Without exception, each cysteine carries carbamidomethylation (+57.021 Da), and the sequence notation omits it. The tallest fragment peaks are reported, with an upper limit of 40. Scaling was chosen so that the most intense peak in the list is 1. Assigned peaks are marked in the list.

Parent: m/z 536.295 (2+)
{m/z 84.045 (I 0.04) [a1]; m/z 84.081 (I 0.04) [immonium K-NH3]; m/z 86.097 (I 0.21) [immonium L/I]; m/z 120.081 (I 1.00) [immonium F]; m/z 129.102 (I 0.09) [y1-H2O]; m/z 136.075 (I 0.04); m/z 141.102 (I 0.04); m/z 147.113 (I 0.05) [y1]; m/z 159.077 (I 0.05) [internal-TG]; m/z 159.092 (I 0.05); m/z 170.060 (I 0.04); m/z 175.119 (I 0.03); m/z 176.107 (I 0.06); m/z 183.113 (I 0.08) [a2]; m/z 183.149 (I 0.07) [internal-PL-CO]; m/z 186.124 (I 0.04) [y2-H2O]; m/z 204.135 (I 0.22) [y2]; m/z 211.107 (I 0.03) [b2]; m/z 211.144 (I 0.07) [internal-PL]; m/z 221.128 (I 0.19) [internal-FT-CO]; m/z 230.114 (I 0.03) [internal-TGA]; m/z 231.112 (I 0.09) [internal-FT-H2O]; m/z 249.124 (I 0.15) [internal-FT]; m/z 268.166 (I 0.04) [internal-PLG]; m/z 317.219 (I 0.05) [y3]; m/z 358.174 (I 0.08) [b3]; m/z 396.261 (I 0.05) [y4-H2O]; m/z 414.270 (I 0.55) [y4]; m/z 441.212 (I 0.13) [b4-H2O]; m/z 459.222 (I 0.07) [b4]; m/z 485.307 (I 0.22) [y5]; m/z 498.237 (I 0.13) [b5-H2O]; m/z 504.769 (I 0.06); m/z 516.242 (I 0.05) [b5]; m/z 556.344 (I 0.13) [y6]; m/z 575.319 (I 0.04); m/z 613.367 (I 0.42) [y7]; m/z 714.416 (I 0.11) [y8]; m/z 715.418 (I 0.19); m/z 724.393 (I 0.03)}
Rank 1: (pyro)-QVFTGAAPLGK [confident]
Modifications: cyclisation to pyroglutamate on the N-terminus
Calculated monoisotopic mass: 1070.5760 Da
Matched intensity: 89%
Bond coverage: 9 of 10
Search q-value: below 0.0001
From protein: Phenylacetyl-CoA ligase (SMACR_01356, A0A8S8ZUW7)
Residues: 326-336
Residues the ladder does not order: Q1-V2

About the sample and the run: Sample from Sordaria macrospora. The sample: strain: R19027 (wild type); genotype: wild type; genome: PRJNA391581; material: mycelium; time: 7 days; medium: BMM liquid medium; method: trypsin digestion, pH 8. Cleavage enzyme: trypsin.